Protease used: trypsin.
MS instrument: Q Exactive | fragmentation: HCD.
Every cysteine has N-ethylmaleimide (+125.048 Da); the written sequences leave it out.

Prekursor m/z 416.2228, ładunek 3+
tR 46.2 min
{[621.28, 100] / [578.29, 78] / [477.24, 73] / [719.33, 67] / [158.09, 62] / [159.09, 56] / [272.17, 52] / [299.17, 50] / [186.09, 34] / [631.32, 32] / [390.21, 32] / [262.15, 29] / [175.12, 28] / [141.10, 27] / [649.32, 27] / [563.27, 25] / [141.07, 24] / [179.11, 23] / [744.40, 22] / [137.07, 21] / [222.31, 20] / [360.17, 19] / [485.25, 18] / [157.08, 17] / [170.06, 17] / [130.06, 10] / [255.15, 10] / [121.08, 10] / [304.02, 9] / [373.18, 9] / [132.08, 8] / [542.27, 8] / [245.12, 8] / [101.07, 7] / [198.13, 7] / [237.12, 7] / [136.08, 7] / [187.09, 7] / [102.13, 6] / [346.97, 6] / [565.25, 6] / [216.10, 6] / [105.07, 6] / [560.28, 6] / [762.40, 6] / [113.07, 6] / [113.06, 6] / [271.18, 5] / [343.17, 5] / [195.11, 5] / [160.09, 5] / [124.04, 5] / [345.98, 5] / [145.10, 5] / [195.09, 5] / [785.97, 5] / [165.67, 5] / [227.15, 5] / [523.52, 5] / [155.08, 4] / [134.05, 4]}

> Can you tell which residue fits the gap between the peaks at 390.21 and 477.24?
A gap of 87.03 fits serine (S), residue mass 87.03.

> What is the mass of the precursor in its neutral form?
The calculation (m/z − 1.00728) × 3 returns 1245.647 Da.

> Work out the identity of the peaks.
175.12 = y1 +R; 262.15 = y2 +S; 390.21 = y3 +Q; 477.24 = y4 +S; 578.29 = y5 +T; 649.32 = y6 +A; 762.40 = y7 +L; 186.09 = b2 +NA; 299.17 = b3 +L; 485.25 = b4 +W; 245.12 = y2-NH3; 373.18 = y3-NH3; 560.28 = y5-H2O; 631.32 = y6-H2O; 744.40 = y7-H2O; 158.09 = a2; 271.18 = a3; 216.10 = internal-SQ; 101.07 = imm Q; 159.09 = imm W; 160.09 = imm W M+1

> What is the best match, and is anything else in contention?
{"NALWLATSQSR": "99%"}

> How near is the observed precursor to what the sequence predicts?
The theoretical value, m/z 416.2228, yields a relative error of 0.0 ppm.

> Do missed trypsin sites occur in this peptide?
No missed cleavages.

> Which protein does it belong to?
Uncharacterized protein YncE (yncE, Q8X9X2), residues 53 to 63.

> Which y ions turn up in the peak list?
y1, y2, y3, y4, y5, y6 and y7.